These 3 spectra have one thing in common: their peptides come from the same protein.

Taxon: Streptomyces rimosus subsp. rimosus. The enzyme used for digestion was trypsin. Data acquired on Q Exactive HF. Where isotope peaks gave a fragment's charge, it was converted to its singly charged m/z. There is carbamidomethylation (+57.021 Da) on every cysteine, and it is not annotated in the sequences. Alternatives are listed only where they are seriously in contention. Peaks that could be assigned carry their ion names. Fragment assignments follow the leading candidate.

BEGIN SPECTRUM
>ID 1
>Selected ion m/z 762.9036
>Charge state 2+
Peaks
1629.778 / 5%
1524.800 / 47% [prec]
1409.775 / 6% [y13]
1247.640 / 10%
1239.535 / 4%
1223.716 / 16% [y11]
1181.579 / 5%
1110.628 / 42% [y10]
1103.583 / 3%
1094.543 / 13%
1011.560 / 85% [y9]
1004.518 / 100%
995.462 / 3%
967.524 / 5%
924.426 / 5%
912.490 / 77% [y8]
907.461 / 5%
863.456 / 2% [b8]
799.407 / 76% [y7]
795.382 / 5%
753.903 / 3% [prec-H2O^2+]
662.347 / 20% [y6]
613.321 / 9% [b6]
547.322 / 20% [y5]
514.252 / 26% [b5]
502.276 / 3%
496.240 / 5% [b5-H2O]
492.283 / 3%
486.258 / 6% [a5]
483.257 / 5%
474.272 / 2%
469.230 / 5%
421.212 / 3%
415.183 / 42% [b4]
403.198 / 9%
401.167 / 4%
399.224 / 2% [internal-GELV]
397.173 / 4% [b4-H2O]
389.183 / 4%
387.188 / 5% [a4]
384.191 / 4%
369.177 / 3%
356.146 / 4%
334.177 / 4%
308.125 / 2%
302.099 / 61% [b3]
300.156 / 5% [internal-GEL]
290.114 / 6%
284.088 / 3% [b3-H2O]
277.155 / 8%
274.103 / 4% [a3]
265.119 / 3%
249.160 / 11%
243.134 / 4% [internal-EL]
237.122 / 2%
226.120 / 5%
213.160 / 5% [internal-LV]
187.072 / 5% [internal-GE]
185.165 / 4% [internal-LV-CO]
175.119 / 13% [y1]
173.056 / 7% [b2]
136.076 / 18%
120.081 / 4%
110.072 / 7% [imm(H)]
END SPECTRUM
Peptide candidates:
1) DGELVVLHDTSLAR (secure, 99%)

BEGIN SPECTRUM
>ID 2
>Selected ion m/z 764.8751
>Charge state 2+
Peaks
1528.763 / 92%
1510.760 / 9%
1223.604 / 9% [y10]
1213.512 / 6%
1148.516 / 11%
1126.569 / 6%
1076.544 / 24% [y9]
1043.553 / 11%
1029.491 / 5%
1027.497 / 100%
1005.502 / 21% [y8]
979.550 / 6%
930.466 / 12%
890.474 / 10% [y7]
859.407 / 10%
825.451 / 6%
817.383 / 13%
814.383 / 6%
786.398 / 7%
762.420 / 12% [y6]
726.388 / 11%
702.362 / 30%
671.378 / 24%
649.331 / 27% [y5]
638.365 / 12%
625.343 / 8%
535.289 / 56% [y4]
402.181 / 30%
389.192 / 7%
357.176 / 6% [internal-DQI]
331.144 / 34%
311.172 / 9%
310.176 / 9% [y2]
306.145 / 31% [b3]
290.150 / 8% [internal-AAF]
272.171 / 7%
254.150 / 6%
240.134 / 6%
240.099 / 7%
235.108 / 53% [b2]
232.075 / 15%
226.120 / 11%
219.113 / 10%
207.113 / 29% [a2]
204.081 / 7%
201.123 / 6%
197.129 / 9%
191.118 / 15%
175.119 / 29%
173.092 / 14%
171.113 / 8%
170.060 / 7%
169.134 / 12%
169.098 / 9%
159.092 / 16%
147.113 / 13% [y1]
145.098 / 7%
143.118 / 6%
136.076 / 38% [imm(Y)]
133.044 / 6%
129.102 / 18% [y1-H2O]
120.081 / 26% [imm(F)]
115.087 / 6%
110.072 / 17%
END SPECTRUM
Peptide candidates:
1) YAAFADQINPQYK (secure, 99%)

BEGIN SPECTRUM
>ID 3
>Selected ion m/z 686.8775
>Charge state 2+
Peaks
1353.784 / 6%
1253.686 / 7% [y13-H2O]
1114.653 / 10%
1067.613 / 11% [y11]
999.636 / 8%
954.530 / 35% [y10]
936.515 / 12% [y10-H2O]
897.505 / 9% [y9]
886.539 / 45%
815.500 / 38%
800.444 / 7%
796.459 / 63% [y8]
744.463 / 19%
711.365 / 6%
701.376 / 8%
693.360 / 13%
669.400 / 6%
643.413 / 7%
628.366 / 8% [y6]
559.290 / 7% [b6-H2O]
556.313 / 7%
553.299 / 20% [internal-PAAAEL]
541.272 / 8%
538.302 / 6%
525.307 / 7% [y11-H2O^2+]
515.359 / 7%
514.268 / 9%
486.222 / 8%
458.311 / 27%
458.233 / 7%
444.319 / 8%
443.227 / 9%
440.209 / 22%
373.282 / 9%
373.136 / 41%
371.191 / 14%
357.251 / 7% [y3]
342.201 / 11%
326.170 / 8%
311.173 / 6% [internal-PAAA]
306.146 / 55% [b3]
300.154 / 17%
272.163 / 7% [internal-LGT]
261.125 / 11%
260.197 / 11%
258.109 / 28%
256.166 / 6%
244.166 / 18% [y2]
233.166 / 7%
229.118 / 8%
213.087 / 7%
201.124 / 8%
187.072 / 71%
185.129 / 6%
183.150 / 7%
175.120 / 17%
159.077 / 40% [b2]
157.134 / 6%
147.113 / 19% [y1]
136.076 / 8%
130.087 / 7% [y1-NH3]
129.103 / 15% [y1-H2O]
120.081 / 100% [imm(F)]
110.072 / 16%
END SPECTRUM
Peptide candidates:
1) TGFLGTPAAAELPK (secure, 99%)
Probable co-eluting peptide: DAADLAATQAALIK, charge 2, m/z 686.38; its peaks: b2 187.07, b3 258.11, y2 260.20, b4 373.14, y3 373.28, y4 444.32, b5 486.22, y5 515.36, y6 643.41, y7 744.46, y8 815.50, y9 886.54, y11 1114.65

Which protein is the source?
Glycerophosphoryl diester phosphodiesterase (ugpQ4, A0ABY3ZA53).

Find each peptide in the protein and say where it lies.
DGELVVLHDTSLAR (75-88), TGFLGTPAAAELPK (205-218), YAAFADQINPQYK (219-231).

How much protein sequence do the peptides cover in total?
Sequence coverage: 41/293 residues, 14%.